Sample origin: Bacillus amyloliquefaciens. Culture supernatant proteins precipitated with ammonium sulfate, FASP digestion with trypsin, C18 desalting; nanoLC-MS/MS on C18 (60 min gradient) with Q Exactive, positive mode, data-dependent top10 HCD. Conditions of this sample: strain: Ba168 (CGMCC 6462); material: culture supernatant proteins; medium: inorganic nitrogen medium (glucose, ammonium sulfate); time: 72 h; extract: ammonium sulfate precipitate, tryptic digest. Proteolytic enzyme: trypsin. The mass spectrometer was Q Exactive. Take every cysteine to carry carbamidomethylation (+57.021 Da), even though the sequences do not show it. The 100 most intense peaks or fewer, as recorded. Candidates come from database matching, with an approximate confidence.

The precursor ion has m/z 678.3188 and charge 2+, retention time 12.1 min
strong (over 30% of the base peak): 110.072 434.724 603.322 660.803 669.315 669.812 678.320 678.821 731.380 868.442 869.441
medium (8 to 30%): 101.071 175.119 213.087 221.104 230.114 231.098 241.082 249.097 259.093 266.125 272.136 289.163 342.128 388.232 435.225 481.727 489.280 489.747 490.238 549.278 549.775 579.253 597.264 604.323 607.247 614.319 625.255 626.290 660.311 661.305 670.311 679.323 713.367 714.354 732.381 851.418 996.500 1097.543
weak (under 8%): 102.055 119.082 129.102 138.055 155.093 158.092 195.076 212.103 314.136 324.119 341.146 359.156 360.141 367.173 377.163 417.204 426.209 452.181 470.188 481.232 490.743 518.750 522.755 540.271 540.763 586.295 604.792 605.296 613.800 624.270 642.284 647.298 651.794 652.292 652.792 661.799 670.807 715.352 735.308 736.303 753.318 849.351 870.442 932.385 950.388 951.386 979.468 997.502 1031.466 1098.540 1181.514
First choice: EETQHQNTVNR
Conf.: almost certain, 99%
Calculated mass: 1354.6226 Da
Bonds covered: 10 of 10
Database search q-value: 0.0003
Protein's organism: Bacillus amyloliquefaciens
Order taken from the database: none
Fragment assignments:
  175.12 y1+
  289.16 y2+
  388.23 y3+
  489.28 y4+
  603.32 y5+
  731.38 y6+
  868.44 y7+
  434.72 y7++
  996.50 y8+
  1097.54 y9+
  549.28 y9++
  613.80 y10++
  259.09 b2+
  360.14 b3+
  625.26 b5+
  753.32 b6+
  377.16 b6++
  1181.51 b10+
  158.09 y1-NH3+
  272.14 y2-NH3+
  586.30 y5-NH3+
  713.37 y6-H2O+
  714.35 y6-NH3+
  851.42 y7-NH3+
  426.21 y7-NH3++
  979.47 y8-NH3+
  489.75 y8-H2O++
  490.24 y8-NH3++
  540.27 y9-H2O++
  540.76 y9-NH3++
  604.79 y10-H2O++
  241.08 b2-H2O+
  342.13 b3-H2O+
  470.19 b4-H2O+
  607.25 b5-H2O+
  735.31 b6-H2O+
  849.35 b7-H2O+
  102.06 a1+
  231.10 a2+
  597.26 a5+
  669.32 prec-H2O++
  678.32 prec++
  212.10 int. TQ-H2O
  230.11 int. TQ
  266.13 int. QH
  341.15 int. ETQ-H2O
  359.16 int. ETQ
  367.17 int. TQH
  101.07 imm(Q)
  110.07 imm(H)
  435.23 y7++ M+1
  490.74 y8-NH3++ M+1
  549.78 y9++ M+1
  604.32 y5+ M+1
  605.30 y10-H2O++ M+1
  669.81 prec-H2O++ M+1
  670.31 prec-H2O++ M+2
  670.81 prec-H2O++ M+3
  678.82 prec++ M+1
  679.32 prec++ M+2
  715.35 y6-NH3+ M+1
  732.38 y6+ M+1
  869.44 y7+ M+1
  870.44 y7+ M+2
  997.50 y8+ M+1
  1098.54 y9+ M+1